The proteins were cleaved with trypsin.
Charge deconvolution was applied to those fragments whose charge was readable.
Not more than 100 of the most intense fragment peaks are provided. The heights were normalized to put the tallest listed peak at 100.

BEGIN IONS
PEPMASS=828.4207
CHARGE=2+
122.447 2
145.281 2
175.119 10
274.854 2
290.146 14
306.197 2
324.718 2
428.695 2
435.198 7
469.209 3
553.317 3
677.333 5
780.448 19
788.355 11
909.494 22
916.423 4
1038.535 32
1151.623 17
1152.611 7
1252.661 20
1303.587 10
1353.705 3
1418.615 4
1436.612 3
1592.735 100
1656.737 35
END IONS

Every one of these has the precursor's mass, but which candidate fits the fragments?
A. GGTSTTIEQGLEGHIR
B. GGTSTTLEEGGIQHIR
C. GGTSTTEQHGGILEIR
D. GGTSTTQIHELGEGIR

Selected: B, GGTSTTLEEGGIQHIR.

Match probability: 99%
Explained peaks:
175.119: y1+
553.317: y4+
780.448: y7+
909.494: y8+
1038.535: y9+
1151.623: y10+
1252.661: y11+
1353.705: y12+